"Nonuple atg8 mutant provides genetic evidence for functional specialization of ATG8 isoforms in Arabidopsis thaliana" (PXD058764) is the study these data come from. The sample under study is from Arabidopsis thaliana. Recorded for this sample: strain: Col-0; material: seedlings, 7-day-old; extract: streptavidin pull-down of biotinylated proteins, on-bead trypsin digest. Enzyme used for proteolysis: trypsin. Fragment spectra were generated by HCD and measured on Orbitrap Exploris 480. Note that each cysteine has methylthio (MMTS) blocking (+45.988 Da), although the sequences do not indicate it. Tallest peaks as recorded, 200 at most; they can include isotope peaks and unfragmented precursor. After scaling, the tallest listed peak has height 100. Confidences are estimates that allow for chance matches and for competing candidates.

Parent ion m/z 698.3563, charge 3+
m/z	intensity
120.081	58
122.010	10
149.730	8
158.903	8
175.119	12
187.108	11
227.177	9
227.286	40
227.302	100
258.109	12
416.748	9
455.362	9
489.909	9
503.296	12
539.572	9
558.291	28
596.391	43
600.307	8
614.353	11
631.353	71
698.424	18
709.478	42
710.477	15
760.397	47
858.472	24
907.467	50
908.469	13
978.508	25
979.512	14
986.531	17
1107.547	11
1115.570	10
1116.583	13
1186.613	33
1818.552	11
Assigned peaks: [(631.353, "y6"), (120.081, "b2-NH3^2+"), (907.467, "y8"), (760.397, "y7"), (596.391, "b5"), (709.478, "b6"), (1186.613, "b10"), (558.291, "b9^2+"), (978.508, "y9"), (858.472, "b7"), (986.531, "b8"), (710.477, "b6 isotope"), (979.512, "y9 isotope"), (908.469, "y8 isotope"), (1116.583, "b9 isotope"), (175.119, "y1"), (258.109, "int. QE"), (503.296, "y4"), (1107.547, "y10"), (1115.570, "b9"), (227.177, "int. LL")]
Ranked matches:
#1 RVLLNICQEAFEGASQLR: 0.99
PTMs: only the fixed ones; Calculated mass: 2092.0558 Da; Error: -4.1 ppm; Bonds covered: 10 of 17; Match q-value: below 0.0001